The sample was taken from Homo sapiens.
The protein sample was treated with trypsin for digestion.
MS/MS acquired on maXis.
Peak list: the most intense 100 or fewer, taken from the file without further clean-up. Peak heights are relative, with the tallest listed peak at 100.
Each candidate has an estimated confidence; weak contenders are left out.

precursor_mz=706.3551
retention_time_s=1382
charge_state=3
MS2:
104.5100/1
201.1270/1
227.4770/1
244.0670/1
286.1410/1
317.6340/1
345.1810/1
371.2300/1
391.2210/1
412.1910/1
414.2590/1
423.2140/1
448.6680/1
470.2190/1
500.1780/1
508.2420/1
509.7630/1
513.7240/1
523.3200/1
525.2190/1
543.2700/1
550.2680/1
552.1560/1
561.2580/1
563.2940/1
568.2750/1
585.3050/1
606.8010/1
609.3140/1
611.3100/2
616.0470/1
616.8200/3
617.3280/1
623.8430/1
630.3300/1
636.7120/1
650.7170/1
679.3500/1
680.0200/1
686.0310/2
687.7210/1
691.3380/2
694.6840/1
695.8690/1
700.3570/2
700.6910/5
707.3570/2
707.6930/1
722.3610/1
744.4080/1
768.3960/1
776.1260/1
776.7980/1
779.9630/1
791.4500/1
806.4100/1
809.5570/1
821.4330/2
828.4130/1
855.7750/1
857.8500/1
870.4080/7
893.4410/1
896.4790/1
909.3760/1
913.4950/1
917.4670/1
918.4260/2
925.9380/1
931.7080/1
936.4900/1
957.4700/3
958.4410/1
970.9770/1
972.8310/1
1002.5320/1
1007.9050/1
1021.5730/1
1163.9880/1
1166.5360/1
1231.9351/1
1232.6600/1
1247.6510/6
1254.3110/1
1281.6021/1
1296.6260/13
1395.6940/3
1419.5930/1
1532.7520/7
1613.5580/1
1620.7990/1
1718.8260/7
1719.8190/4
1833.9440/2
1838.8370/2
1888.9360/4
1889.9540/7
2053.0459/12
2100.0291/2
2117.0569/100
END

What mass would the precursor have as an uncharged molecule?
Mass (neutral) 2116.043 Da, computed as (m/z − 1.00728) × 3.

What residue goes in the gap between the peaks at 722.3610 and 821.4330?
Here the gap is 99.0720, a match for valine (V) with its residue mass of 99.0684.

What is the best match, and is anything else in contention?
1. DLGIWHVPNKSPM[Oxidation]QHWR - 0.98

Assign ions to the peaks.
b3: 286.1410
internal-WHV: 423.2140
y7-H2O++: 470.2190
y8++: 543.2700
b5: 585.3050
y14+++: 611.3100
p-H2O+++: 700.3570
b6: 722.3610
y6-CH4SO: 806.4100
b7: 821.4330
y6: 870.4080
y7-CH4SO: 893.4410
b11: 1247.6510
y10: 1296.6260
y11: 1395.6940
y12: 1532.7520
y13: 1718.8260
y13 isotope: 1719.8190
y15: 1888.9360
y15 isotope: 1889.9540
p: 2117.0569